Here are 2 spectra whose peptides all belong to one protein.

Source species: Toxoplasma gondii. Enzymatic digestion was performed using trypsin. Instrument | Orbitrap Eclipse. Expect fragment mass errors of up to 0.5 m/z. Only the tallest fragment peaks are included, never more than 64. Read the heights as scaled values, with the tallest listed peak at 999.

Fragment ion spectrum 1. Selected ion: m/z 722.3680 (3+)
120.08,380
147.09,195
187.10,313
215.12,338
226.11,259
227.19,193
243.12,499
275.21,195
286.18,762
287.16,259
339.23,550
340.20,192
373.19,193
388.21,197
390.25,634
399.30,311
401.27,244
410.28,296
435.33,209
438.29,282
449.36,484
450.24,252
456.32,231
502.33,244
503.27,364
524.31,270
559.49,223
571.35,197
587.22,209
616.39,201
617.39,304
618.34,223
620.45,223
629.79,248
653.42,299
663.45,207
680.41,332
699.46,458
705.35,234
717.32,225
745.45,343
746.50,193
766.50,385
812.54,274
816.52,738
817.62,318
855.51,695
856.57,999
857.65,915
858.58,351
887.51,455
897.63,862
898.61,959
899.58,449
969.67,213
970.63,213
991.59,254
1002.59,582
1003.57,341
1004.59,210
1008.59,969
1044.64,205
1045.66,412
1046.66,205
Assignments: 147.09 -> y1, 275.21 -> y2, 388.21 -> y3, 502.33 -> y4, 617.39 -> y5, 745.45 -> y6, 816.52 -> y7, 887.51 -> y8, 1002.59 -> y9, 243.12 -> b2, 390.25 -> b3, 503.27 -> b4, 616.39 -> b5, 717.32 -> b6, 226.11 -> b2-17, 699.46 -> b6-18, 215.12 -> a2, 373.19 -> b3-17 or y6(2+), 120.08 -> F immonium, 746.50 -> y6 M+1, 817.62 -> y7 M+1, 1003.57 -> y9 M+1
Possible peptides: {"NQFILTFGELDAAQDNIQK": 0.99}

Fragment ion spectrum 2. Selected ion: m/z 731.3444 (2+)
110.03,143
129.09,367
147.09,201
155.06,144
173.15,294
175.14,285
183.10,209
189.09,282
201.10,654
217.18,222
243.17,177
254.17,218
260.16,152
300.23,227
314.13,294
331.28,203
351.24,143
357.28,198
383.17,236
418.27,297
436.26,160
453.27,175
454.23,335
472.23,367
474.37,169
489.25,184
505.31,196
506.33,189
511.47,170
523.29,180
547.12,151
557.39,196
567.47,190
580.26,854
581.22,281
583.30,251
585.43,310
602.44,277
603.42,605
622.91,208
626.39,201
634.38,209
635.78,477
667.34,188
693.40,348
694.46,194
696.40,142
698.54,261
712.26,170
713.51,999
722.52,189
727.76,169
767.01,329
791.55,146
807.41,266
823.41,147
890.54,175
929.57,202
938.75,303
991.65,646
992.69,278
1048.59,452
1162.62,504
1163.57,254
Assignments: 147.09 -> y1, 436.26 -> y4, 523.29 -> y5, 580.26 -> y6, 693.40 -> y7, 807.41 -> y8, 991.65 -> y10, 1048.59 -> y11, 1162.62 -> y12, 201.10 -> b2, 300.23 -> b3, 129.09 -> y1-18, 217.18 -> y2-17, 418.27 -> y4-18, 505.31 -> y5-18, 183.10 -> b2-18, 453.27 -> b5-18, 454.23 -> b5-17, 173.15 -> a2, 722.52 -> precursor-18(2+), 581.22 -> y6 M+1, 694.46 -> y7 M+1, 992.69 -> y10 M+1, 1163.57 -> y12 M+1
Possible peptides: {"EAVNGPSNLGSDSSK": 0.99}

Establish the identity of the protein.
Myosin head (Motor domain) domain-containing protein (TGME49_291020, S8F3J9).